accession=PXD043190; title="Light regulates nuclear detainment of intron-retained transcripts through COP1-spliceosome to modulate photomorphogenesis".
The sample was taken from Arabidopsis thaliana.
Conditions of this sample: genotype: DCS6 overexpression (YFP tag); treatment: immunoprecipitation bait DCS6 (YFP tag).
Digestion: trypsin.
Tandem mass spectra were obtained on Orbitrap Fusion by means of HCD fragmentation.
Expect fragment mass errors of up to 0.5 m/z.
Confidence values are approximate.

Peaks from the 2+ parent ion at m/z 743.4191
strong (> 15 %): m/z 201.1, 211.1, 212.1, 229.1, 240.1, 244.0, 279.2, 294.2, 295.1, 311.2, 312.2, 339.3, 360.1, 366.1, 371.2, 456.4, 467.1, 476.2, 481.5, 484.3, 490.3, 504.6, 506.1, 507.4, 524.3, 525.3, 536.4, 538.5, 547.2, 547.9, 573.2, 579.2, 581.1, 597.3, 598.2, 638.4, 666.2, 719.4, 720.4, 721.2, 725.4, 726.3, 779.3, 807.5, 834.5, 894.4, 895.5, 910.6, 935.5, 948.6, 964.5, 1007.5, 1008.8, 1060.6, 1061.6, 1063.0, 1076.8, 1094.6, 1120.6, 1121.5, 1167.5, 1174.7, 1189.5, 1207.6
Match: GQKPLPGTDIISLF, 99%
Modified residues: none; Formula: C69H112N16O20; Error: -0.2 ppm; Share of listed intensity explained: 24%; Cleavages seen: 6 of 13; Neutral mass: 1484.824 Da; Termini: one end was not made by the enzyme
Fragment assignments:
279.2,y2
366.1,y3
524.3,b5
779.3,b8
894.4,b9
1007.5,b10
1120.6,b11
1207.6,b12
525.3,b5 M+1
895.5,b9 M+1
1121.5,b11 M+1